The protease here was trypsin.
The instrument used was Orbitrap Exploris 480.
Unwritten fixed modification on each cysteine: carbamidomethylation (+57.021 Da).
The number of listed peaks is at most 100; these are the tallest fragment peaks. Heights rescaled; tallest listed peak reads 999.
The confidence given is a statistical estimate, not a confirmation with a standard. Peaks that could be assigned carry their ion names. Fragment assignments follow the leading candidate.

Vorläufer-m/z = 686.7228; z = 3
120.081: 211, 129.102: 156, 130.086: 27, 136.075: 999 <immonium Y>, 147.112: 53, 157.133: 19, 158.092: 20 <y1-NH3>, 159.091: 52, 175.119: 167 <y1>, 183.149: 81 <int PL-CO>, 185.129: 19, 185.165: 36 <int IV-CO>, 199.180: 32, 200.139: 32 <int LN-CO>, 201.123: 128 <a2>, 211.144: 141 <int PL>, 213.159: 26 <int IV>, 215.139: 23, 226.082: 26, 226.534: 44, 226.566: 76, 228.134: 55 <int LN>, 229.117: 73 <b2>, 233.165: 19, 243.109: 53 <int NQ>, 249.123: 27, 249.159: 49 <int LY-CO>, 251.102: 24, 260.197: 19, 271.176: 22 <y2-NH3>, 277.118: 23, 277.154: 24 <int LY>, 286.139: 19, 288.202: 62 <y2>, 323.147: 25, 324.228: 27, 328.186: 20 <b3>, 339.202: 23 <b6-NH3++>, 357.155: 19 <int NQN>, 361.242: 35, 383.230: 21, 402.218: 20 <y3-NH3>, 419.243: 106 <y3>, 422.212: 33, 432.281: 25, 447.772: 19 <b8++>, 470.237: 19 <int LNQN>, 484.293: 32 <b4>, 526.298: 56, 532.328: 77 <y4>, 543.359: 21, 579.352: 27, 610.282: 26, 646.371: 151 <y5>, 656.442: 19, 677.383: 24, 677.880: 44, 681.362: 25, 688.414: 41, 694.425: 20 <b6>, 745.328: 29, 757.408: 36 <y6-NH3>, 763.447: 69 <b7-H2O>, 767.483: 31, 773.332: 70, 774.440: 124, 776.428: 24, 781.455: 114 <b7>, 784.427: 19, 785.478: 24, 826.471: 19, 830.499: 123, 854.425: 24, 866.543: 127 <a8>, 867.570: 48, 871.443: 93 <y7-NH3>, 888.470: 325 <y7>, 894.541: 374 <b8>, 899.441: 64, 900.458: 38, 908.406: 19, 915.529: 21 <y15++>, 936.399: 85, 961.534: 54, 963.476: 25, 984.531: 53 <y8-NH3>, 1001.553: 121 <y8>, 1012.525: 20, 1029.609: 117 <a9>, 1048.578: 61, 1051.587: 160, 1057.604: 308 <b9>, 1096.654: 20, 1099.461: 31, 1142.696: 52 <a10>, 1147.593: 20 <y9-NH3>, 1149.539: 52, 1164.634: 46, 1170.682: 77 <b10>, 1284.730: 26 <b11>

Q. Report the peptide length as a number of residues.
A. The peptide is 17 residues long.

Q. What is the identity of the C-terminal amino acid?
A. Arginine [R].

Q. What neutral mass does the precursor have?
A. Taking the proton mass 1.00728 off the m/z and then multiplying by 3 gives 2057.147 Da.

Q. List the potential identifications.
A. {"DIVRPLSLYLNQNIMIR": 0.99}

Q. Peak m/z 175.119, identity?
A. That peak, m/z 175.119, is y1: the last residue (R), charge 1+.